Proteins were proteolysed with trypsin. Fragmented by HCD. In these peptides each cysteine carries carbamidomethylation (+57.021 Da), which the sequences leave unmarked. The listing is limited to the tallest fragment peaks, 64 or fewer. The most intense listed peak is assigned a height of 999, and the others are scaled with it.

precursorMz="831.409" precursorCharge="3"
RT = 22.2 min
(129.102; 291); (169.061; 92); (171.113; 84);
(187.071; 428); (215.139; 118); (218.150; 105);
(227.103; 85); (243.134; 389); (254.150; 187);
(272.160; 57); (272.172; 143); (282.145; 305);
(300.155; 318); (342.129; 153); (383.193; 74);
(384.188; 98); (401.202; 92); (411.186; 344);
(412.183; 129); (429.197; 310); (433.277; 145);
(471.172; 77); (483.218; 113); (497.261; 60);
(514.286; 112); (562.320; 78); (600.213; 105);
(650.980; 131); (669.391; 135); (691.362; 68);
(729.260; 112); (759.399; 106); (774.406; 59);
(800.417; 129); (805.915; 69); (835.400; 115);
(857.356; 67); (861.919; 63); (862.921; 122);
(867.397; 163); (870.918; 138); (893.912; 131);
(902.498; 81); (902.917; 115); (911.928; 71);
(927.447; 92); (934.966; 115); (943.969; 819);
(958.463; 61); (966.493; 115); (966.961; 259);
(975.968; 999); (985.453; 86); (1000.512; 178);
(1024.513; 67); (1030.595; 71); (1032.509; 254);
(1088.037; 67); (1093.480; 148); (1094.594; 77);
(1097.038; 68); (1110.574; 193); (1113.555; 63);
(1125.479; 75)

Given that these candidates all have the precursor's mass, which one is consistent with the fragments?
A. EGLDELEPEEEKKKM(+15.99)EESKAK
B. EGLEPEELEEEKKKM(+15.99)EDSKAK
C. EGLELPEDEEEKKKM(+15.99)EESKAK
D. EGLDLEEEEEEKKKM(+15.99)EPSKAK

EGLELPEDEEEKKKM(+15.99)EESKAK, listed as C.

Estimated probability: 99%
Identified fragments: 975.97 [y16^2], 943.97 [y16-CH4SO^2], 187.07 [b2], 243.13 [internal LE], 411.19 [b4-H2O], 300.16 [b3], 429.20 [b4], 282.15 [b3-H2O], 129.10 [y1-H2O], 966.96 [y16-H2O^2], 1032.51 [y17^2], 1000.51 [y17-CH4SO^2], 342.13 [internal PED], 433.28 [y4], 862.92 [y14^2], 215.14 [internal LE-CO], 966.49 [y8], 729.26 [internal PEDEEE], 600.21 [internal PEDEE], 218.15 [y2], 169.06 [b2-H2O], 401.20 [a4], 927.45 [y15^2], 227.10 [internal PE], 171.11 [internal GL], 902.50 [y8-CH4SO], 562.32 [y5], 1094.59 [y9], 471.17 [internal PEDE], 1030.60 [y9-CH4SO], 1097.04 [y18^2], 691.36 [y6], 1088.04 [y18-H2O^2], 272.16 [a3]